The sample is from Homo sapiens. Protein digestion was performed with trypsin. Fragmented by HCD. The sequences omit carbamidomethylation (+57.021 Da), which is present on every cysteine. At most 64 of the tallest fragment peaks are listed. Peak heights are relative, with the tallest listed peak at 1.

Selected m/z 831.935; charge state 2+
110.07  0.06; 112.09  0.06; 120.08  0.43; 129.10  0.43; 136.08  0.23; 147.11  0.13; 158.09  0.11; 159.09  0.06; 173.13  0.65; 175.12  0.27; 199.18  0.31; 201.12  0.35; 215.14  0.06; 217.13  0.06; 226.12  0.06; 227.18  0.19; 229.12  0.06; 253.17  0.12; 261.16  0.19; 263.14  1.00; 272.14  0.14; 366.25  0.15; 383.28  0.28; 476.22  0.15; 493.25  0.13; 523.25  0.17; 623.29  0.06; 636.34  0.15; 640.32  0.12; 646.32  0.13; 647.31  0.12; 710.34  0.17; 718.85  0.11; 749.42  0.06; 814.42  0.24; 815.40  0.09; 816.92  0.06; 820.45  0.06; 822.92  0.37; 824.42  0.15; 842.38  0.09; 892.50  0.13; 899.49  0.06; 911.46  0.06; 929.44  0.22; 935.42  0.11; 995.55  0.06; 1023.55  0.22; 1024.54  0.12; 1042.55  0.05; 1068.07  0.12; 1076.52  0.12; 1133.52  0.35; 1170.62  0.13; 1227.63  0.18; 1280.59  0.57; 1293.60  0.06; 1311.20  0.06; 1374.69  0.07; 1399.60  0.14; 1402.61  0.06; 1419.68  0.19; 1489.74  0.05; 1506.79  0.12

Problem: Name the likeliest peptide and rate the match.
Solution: LLRFGFSAMFGFGGR [0.99]

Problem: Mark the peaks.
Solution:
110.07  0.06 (?); 112.09  0.06 (R-NH3 immonium); 120.08  0.43 (F immonium); 129.10  0.43 (?); 136.08  0.23 (?); 147.11  0.13 (?); 158.09  0.11 (y1-NH3); 159.09  0.06 (?); 173.13  0.65 (?); 175.12  0.27 (y1); 199.18  0.31 (a2); 201.12  0.35 (?); 215.14  0.06 (?); 217.13  0.06 (?); 226.12  0.06 (?); 227.18  0.19 (b2); 229.12  0.06 (?); 253.17  0.12 (?); 261.16  0.19 (?); 263.14  1.00 (?); 272.14  0.14 (y3-NH3); 366.25  0.15 (b3-NH3); 383.28  0.28 (b3); 476.22  0.15 (y5-NH3); 493.25  0.13 (y5); 523.25  0.17 (?); 623.29  0.06 (y6-NH3); 636.34  0.15 (?); 640.32  0.12 (y6); 646.32  0.13 (?); 647.31  0.12 (?); 710.34  0.17 (y13-NH3++); 718.85  0.11 (y13++); 749.42  0.06 (?); 814.42  0.24 (?); 815.40  0.09 (?); 816.92  0.06 (?); 820.45  0.06 (?); 822.92  0.37 (prec-H2O++); 824.42  0.15 (?); 842.38  0.09 (?); 892.50  0.13 (b8); 899.49  0.06 (?); 911.46  0.06 (?); 929.44  0.22 (y9); 935.42  0.11 (?); 995.55  0.06 (a9); 1023.55  0.22 (b9); 1024.54  0.12 (?); 1042.55  0.05 (?); 1068.07  0.12 (?); 1076.52  0.12 (?); 1133.52  0.35 (y11); 1170.62  0.13 (b10); 1227.63  0.18 (b11); 1280.59  0.57 (y12); 1293.60  0.06 (?); 1311.20  0.06 (?); 1374.69  0.07 (b12); 1399.60  0.14 (?); 1402.61  0.06 (?); 1419.68  0.19 (?); 1489.74  0.05 (?); 1506.79  0.12 (?)

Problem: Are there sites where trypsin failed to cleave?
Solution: Missed after R3; count 1.

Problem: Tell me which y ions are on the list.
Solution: y1, y5, y6, y9, y11, y12 and y13.

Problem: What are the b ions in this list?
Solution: b2, b3, b8, b9, b10, b11 and b12.

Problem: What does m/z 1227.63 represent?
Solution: Identity of m/z 1227.63: b11 - the first 11 residues (LLRFGFSAMFG), charge 1+.